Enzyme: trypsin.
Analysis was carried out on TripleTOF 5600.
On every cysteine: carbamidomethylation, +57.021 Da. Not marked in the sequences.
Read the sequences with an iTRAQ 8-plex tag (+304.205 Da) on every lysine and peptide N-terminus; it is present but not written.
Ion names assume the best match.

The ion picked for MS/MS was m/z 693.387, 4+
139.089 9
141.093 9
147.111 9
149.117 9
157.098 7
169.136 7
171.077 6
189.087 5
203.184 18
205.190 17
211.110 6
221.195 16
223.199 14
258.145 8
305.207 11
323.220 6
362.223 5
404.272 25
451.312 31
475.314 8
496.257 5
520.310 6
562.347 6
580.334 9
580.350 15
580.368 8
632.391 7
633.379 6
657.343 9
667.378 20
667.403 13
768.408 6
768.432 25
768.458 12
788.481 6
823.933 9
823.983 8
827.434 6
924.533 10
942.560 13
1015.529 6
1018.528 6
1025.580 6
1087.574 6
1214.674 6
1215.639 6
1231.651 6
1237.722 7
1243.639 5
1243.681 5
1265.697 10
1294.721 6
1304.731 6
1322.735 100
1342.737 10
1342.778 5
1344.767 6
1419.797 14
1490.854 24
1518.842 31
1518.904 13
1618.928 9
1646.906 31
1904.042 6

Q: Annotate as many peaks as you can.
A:
int. TS-H2O: 171.077
int. TS: 189.087
int. VTG: 258.145
b1: 404.272
y1: 451.312
b7++: 520.310
y2-H2O: 562.347
y2: 580.368
b3: 632.391
y10-H2O++: 667.378
y3: 667.403
y4: 768.432
b4: 788.481
y6: 924.533
b6: 942.560
y7: 1025.580
b19-NH3++: 1087.574
b9: 1265.697
b10-H2O: 1304.731
b10: 1322.735
b11: 1419.797
a12: 1490.854
b12: 1518.842
b13: 1646.906
b16: 1904.042

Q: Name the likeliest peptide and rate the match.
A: VLDRPGPPEGPVQVTGVTSEK - high

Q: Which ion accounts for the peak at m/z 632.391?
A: That peak, m/z 632.391, is b3: the first 3 residues (VLD), charge 1+.